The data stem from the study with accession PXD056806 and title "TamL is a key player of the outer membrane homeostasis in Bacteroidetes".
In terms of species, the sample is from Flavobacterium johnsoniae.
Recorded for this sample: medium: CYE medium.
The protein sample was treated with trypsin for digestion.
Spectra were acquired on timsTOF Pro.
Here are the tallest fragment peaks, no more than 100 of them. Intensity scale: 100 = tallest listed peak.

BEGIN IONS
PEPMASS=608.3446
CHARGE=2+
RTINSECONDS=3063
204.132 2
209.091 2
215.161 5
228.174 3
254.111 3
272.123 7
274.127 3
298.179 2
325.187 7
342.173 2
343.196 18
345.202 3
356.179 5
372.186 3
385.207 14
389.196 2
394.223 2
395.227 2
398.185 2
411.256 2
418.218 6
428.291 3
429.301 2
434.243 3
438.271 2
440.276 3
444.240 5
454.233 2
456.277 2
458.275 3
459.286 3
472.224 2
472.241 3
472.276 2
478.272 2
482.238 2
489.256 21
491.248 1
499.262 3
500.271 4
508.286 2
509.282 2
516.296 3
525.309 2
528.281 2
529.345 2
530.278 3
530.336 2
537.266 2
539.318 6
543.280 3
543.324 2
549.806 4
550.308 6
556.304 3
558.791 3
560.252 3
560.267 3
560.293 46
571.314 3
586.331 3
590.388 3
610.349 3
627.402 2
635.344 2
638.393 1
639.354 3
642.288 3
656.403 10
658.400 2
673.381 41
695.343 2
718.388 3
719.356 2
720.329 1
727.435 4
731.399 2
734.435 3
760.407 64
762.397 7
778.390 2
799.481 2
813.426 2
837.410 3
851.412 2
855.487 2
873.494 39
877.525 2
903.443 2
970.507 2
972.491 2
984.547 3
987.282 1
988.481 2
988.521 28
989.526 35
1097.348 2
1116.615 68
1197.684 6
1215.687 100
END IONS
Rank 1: VKDISLAAWGR
Match probability: 0.99
Mods: none; Calculated monoisotopic mass: 1214.6772 Da; Error: -2.1 ppm
Peak identities: precursor at 1215.687, y10 at 1116.615, y7 at 760.407, y5 at 560.293, y6 at 673.381, y8 at 873.494, y9 iso1 at 989.526, y9 at 988.521, y4 at 489.256, b3 at 343.196, b6 at 656.403, b3-H2O at 325.187, y3 at 418.218, y10-NH3^2+ at 550.308, y10-H2O^2+ at 549.806, b7 at 727.435, b2 at 228.174, b9 at 984.547, y4-NH3 at 472.224, b5-H2O at 525.309, b4 at 456.277, b5 at 543.324, b4-H2O at 438.271, y9-H2O at 970.507, y8-H2O at 855.487, b6-H2O at 638.393